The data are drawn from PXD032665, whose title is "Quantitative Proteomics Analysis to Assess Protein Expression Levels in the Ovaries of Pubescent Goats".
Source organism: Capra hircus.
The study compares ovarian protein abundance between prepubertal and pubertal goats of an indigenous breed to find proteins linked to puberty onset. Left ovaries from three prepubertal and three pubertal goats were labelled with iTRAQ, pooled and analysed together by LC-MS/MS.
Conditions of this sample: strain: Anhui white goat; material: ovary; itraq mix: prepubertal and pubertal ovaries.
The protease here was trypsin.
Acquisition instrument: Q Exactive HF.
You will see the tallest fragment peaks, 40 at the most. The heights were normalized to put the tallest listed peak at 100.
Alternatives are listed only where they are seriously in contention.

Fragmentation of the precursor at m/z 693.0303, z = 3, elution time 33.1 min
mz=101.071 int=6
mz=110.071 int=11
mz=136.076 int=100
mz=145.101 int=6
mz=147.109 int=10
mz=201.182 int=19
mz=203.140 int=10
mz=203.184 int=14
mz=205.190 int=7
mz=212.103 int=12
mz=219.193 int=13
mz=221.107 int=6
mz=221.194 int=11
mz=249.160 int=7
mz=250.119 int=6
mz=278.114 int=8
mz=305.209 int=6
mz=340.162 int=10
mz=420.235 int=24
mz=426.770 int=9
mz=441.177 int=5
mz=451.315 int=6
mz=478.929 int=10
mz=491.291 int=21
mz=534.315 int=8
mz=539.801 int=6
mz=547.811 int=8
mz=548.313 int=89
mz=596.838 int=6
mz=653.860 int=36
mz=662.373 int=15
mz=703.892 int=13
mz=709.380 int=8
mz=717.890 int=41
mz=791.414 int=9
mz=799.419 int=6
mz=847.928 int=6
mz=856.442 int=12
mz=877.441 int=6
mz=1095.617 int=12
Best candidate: [iTRAQ8plex]-DK[iTRAQ8plex]ENPNQYNYIA - very strong, 99%
Elemental formula: C78[13C]14H141N23[15N]2O29
Matched intensity: 69%
From protein: Cullin-4B (CUL4B, A0A452FK65)
Protein's organism: Capra hircus
Observed mass: 2076.069 Da
Matched peaks:
Imm-Q	101.071
Imm-Y	136.076
y2	203.140
internal-NP	212.103
whole tag	305.209
internal-PNQ	340.162
b1	420.235
b2 2+	426.770
internal-YNY	441.177
b3 2+	491.291
b4-NH3 2+	539.801
b4 2+	548.313
b5 2+	596.838
b6 2+	653.860
b7-NH3 2+	709.380
b7 2+	717.890
b8 2+	799.419
b9-NH3 2+	847.928
b9 2+	856.442
b4	1095.617